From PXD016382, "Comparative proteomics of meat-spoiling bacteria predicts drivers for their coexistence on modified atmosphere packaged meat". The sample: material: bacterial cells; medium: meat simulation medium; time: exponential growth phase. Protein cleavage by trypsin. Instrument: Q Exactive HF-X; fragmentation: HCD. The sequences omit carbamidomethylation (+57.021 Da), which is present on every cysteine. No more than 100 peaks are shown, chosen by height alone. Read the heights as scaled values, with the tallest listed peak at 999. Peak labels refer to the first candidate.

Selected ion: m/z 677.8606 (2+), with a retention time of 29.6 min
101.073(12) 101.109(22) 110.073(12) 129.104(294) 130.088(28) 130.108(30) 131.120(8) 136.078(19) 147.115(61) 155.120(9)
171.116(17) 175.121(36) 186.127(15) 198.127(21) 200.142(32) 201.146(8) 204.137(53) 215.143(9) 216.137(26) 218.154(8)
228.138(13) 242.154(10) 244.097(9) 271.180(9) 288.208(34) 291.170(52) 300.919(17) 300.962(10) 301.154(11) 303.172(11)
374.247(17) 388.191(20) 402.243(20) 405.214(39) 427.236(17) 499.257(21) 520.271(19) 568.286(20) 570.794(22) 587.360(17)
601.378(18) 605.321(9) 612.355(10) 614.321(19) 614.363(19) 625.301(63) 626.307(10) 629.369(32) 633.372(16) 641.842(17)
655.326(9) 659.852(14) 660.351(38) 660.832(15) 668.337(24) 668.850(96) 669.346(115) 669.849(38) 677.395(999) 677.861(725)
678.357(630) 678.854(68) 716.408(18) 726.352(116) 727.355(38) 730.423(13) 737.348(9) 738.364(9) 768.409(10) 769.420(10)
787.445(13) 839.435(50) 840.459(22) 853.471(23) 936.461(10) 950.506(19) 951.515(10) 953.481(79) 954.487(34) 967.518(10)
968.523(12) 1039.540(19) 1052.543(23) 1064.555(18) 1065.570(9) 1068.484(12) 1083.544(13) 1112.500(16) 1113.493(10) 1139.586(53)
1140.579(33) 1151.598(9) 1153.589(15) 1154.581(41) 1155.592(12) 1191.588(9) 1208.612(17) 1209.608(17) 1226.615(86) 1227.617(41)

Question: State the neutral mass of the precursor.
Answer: By the relation M = (m/z − 1.00728) × 2, M is 1353.707 Da.

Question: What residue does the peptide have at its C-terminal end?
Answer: That is lysine (K).

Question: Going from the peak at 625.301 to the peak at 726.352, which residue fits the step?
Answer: Here the gap is 101.051, a match for threonine (T) with its residue mass of 101.048.

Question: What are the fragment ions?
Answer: 147.115 is y1 +K, 204.137 is y2 +G, 291.170 is y3 +S, 405.214 is y4 +N, 568.286 is y5 +Y, 625.301 is y6 +G, 726.352 is y7 +T, 839.435 is y8 +I, 953.481 is y9 +N, 1052.543 is y10 +V, 1139.586 is y11 +S, 1226.615 is y12 +S, 216.137 is b2 +KS, 303.172 is b3 +S, 402.243 is b4 +V, 629.369 is b6 +NI, 730.423 is b7 +T, 787.445 is b8 +G, 950.506 is b9 +Y, 1064.555 is b10 +N, 1151.598 is b11 +S, 1208.612 is b12 +G, 129.104 is y1-H2O, 130.088 is y1-NH3, 186.127 is y2-H2O, 388.191 is y4-NH3, 936.461 is y9-NH3, 198.127 is b2-H2O, 499.257 is b5-NH3, 1191.588 is b12-NH3, 101.109 is a1, 374.247 is a4, 601.378 is a6, 668.850 is p-H2O++, 669.346 is p-NH3++, 677.861 is p++, 200.142 is int NI-CO, 215.143 is int IT, 228.138 is int NI, 301.154 is int SVN, 136.078 is imm(Y), 130.108 is y1-H2O 13C, 201.146 is int NI-CO 13C, 626.307 is y6 13C, 669.849 is p-NH3++ 13C, 678.357 is p++ 13C, 678.854 is p++ 13C2, 727.355 is y7 13C, 951.515 is b9 13C, 954.487 is y9 13C, 1209.608 is b12 13C, 1227.617 is y12 13C

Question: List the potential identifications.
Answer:
1. KSSVNITGYNSGK (high)

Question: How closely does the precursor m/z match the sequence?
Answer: Compared with the calculated m/z (677.8517), the error amounts to +13.1 ppm.

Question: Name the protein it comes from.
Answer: Ribonuclease HIII (rnhC, A0AAW8RFX8, Carnobacterium divergens), residues 38 to 50.

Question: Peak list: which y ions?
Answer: y1, y2, y3, y4, y5, y6, y7, y8, y9, y10, y11 and y12.

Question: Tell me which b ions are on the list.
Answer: b2, b3, b4, b6, b7, b8, b9, b10, b11 and b12.